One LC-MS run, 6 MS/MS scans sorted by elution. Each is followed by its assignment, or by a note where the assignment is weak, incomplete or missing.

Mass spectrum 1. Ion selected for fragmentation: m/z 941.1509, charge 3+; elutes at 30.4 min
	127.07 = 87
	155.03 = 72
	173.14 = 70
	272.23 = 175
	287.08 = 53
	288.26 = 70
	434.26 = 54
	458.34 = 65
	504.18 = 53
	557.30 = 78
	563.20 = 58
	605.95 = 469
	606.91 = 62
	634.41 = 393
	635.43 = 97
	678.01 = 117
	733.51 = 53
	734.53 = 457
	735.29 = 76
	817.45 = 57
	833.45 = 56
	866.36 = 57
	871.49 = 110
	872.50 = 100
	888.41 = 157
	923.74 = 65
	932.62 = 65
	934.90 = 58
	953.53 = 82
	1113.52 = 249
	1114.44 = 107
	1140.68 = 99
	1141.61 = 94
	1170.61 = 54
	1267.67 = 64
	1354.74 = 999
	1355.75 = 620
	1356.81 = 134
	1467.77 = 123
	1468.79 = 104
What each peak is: no assignments
Peptide: none found
Neutral mass: 2820.431 Da

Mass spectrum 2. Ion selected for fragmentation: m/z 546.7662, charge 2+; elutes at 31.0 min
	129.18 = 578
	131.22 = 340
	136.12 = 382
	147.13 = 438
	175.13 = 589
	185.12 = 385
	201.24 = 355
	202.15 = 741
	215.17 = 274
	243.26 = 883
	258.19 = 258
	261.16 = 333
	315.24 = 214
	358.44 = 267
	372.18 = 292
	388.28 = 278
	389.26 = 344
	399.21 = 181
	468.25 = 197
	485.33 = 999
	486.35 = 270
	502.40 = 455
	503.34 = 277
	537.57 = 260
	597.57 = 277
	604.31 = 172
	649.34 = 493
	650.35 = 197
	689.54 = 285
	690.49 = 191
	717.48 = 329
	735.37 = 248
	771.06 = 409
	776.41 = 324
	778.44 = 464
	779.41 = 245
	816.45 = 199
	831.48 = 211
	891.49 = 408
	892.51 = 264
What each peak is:
- 147.13: y1
- 389.26: y3
- 649.34: y5
- 778.44: y6
- 891.49: y7
- 202.15: b2
- 315.24: b3
- 129.18: y1-H2O
- 258.19: y2-H2O
- 372.18: y3-NH3
- 185.12: b2-NH3
- 650.35: y5 M+1
- 779.41: y6 M+1
- 892.51: y7 M+1
Peptide: SNLEMEIEK (0.95)
Modified residues: none | Monoisotopic mass: 1091.5169 Da | Matched intensity: 37% | Neutral mass: 1091.518 Da

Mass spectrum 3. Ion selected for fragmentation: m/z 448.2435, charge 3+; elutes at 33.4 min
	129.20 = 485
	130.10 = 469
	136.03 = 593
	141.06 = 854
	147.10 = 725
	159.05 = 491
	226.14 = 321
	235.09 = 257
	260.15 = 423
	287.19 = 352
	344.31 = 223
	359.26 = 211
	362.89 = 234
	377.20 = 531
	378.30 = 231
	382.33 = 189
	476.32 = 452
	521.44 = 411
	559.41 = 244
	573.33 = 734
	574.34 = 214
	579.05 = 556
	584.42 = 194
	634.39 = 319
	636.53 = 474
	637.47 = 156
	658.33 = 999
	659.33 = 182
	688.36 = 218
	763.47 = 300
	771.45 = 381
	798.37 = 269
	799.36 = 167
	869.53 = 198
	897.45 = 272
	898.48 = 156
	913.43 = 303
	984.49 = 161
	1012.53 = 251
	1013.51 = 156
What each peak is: no assignments
Peptide: no reliable match
Neutral mass: 1341.709 Da

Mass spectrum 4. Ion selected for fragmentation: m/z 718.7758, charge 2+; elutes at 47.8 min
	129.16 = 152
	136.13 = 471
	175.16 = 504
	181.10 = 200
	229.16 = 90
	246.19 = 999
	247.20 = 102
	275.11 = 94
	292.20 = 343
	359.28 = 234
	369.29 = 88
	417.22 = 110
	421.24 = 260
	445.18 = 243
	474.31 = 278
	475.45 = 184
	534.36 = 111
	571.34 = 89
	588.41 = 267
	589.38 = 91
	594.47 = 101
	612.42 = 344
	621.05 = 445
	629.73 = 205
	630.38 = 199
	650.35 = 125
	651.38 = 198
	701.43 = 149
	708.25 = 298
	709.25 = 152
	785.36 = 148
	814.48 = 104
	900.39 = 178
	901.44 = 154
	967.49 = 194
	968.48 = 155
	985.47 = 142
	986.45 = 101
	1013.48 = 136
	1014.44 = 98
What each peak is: no assignments
Peptide: not identified
Neutral mass: 1435.537 Da

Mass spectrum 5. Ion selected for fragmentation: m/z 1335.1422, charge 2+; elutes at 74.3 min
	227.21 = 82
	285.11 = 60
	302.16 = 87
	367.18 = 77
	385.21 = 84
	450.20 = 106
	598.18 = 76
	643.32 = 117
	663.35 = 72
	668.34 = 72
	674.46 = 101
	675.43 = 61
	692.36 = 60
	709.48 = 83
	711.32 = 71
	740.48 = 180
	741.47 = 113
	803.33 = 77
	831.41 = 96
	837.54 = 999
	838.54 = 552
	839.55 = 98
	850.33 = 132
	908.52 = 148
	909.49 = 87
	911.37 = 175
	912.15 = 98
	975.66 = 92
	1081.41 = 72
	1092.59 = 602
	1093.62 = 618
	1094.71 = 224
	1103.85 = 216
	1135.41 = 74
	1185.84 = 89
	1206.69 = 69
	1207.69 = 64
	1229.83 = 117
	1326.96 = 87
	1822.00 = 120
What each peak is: no assignments
Peptide: none found
Neutral mass: 2668.270 Da

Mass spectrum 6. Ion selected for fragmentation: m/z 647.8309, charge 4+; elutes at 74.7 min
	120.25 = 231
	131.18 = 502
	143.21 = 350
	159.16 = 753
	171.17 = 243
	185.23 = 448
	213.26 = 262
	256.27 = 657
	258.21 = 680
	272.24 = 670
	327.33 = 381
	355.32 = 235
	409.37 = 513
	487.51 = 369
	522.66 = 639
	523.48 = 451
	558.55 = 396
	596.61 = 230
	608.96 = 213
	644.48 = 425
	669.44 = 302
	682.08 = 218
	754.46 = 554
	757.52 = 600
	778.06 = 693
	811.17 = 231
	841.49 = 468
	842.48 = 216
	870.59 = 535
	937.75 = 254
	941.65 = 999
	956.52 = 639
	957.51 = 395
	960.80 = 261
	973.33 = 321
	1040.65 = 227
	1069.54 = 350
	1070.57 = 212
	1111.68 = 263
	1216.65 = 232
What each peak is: no assignments
Peptide: unidentified
Neutral mass: 2587.294 Da

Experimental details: The origin of the sample is Homo sapiens. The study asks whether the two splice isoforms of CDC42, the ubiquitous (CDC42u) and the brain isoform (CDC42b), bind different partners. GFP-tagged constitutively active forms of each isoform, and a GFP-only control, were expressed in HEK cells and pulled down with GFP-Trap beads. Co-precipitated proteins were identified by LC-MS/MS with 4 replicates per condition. Proteins were subjected to digestion with trypsin. Fragmentation by HCD; spectra measured on Orbitrap Fusion. Fragment m/z values are accurate only to about 0.5.